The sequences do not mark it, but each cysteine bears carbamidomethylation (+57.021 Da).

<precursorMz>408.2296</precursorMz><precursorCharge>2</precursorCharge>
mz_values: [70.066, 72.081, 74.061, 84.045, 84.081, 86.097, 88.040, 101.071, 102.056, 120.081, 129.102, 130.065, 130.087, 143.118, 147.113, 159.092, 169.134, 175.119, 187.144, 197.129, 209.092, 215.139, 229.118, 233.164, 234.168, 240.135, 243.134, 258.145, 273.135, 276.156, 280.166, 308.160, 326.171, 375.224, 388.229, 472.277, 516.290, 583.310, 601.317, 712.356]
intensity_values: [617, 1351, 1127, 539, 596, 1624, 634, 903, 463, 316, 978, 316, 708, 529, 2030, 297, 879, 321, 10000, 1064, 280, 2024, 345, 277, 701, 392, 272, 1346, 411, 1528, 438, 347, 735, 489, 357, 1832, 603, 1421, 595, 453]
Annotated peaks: y1 (147.113), y2 (276.156), y3 (375.224), y4 (472.277), y5 (601.317), b2 (215.139), y1-18 (129.102), y1-17 (130.087), y2-18 (258.145), y5-18 (583.310), b2-18 (197.129), b3-18 (326.171), a1 (74.061), a2 (187.144), int(VE) (229.118), int(LE) (243.134), imm(P) (70.066), imm(V) (72.081), imm(E-18) (84.045), imm(K-17) (84.081), imm(L/I) (86.097), imm(E) (102.056)
Plausible peptides:
- TLEPVEK: 0.99
Mods: none
Calculated monoisotopic mass: 814.4436 Da
Precursor error: +1.2 ppm
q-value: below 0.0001
Measured neutral mass: 814.445 Da
Residues whose order the peaks leave open: T1-L2

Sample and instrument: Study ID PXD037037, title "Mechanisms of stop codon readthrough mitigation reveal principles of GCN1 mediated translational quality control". The study's record names Caenorhabditis elegans and Homo sapiens. The peptides come from proteins digested with trypsin. Fragmentation: HCD; instrument: Q Exactive HF.